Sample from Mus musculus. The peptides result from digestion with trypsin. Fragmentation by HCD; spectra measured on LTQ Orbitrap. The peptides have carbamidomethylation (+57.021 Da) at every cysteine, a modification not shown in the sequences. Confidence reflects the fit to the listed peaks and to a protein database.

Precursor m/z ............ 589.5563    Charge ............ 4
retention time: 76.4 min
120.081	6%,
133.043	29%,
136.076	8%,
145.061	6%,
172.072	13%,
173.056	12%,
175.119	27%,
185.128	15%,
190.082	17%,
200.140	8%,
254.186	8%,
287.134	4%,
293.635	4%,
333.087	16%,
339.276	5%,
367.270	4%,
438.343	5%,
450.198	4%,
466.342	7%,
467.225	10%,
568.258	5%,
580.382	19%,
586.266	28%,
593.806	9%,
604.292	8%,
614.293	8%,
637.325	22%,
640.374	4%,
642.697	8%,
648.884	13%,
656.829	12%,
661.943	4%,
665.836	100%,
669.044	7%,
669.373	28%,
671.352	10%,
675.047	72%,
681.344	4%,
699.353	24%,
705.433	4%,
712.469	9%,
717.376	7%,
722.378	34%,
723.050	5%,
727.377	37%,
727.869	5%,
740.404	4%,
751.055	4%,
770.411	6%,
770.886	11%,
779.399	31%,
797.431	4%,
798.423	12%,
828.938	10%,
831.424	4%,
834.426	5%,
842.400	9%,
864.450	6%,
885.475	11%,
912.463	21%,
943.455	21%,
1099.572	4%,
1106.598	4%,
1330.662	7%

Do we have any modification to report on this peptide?
Yes, specifically dimethylation on K5 and dimethylation on K13.

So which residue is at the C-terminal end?
Arginine, R.

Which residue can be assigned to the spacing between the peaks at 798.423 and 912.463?
The peaks are 114.040 apart, matching asparagine (N) with residue mass 114.043.

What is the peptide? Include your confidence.
DGCPK[Dimethyl]IVNLGSSK[Dimethyl]TDLFYER
Match confidence: good

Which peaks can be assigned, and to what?
120.081 -> Imm-F | 133.043 -> Imm-C(cam) | 136.076 -> Imm-Y | 145.061 -> a2 | 173.056 -> b2 | 175.119 -> y1 | 254.186 -> int. PK[Dimethyl] | 287.134 -> y2-NH3 | 293.635 -> b5²⁺ | 333.087 -> b3 | 367.270 -> int. PK[Dimethyl]I | 450.198 -> y3-NH3 | 466.342 -> int. PK[Dimethyl]IV | 467.225 -> y3 | 568.258 -> b5-H2O | 580.382 -> int. PK[Dimethyl]IVN | 586.266 -> b5 | 593.806 -> y9²⁺ | 614.293 -> y4 | 637.325 -> y10²⁺ | 642.697 -> y16³⁺ | 656.829 -> y11-H2O²⁺ | 665.836 -> y11²⁺ | 671.352 -> a6 | 675.047 -> y17³⁺ | 681.344 -> b6-H2O | 699.353 -> b6 | 722.378 -> y12²⁺ | 727.377 -> y5 | 770.886 -> y13-NH3²⁺ | 779.399 -> y13²⁺ | 798.423 -> b7 | 828.938 -> y14²⁺ | 842.400 -> y6 | 885.475 -> y15²⁺ | 912.463 -> b8 | 943.455 -> y7 | 1099.572 -> y8 | 1330.662 -> y11

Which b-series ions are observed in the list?
b2, b3, b5, b6, b7 and b8.